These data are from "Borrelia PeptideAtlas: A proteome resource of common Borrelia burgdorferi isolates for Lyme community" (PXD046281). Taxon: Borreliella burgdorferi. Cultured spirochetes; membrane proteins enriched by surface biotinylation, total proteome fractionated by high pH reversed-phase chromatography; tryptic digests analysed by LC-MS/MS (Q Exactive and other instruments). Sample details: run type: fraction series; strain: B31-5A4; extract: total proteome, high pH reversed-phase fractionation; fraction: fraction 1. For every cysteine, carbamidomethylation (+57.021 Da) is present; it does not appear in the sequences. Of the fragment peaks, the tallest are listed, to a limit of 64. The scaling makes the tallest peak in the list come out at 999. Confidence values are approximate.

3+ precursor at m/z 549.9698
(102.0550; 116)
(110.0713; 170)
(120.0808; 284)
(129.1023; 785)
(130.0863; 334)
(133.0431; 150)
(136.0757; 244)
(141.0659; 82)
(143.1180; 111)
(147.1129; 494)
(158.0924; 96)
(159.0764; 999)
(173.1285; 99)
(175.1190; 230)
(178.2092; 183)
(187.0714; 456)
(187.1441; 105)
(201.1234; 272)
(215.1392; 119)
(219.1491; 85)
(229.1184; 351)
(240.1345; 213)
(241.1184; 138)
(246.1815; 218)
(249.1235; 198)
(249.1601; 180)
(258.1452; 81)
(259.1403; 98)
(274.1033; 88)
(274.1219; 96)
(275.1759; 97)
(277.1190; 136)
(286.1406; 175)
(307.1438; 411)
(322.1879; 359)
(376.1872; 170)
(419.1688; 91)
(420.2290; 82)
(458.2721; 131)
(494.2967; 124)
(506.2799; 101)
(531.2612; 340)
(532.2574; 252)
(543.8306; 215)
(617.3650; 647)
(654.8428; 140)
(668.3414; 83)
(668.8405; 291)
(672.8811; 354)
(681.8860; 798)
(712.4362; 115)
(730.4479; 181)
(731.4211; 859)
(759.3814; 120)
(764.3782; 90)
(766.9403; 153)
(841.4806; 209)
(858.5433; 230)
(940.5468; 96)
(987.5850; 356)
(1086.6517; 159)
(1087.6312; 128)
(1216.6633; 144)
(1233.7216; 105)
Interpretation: N[Deamidated]AVEFVEKNKEIVK
ID confidence: almost certain
PTMs: deamidation on N1
Explained intensity: 62%
Bond coverage: 10 of 13
Precursor neutral mass: 1646.888 Da
Order not shown by the fragments: N9-I12
What each peak is: 147.1129: y1 +K, 246.1815: y2 +V, 730.4479: y6, 858.5433: y7 +K, 987.5850: y8 +E, 494.2967: y8++, 1086.6517: y9 +V, 543.8306: y9++, 1233.7216: y10 +F, 617.3650: y10++, 681.8860: y11++ +E, 731.4211: y12++ +V, 766.9403: y13++ +A, 187.0714: b2 +N[Deamidated]A, 286.1406: b3 +V, 129.1023: y1-H2O, 130.0863: y1-NH3, 712.4362: y6-H2O, 672.8811: y11-H2O++, 159.0764: a2, 258.1452: a3, 201.1234: int(VE-CO), 229.1184: int(VE), 249.1235: int(EF-CO), 277.1190: int(EF), 376.1872: int(VEF), 102.0550: Imm-E, 120.0808: Imm-F